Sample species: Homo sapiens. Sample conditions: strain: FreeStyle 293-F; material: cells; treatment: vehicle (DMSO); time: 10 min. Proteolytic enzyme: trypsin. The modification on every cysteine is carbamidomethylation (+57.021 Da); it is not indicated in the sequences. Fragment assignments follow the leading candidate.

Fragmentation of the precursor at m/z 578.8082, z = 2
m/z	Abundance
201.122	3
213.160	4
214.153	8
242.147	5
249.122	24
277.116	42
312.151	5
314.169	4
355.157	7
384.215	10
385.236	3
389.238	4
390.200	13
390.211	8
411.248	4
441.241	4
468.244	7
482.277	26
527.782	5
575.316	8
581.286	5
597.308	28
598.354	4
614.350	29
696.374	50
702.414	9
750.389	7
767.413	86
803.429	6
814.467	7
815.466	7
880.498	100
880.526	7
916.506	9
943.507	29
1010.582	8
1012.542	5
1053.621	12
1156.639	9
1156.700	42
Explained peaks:
249.12	a2
277.12	b2
314.17	int ELA
384.22	y7^2
390.20	b3
411.25	y3
482.28	y4
597.31	y5
696.37	y6
750.39	y7-17
767.41	y7
880.50	y8
Putative IDs:
  FELAVDAVHR (almost certain)
PTMs: none
Intensity explained: 60%
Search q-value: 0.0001
Source protein: Ataxin-2-like protein (ATXN2L, Q8WWM7)
Position in protein: 156-165
Taxon: Homo sapiens
Precursor neutral mass: 1155.602 Da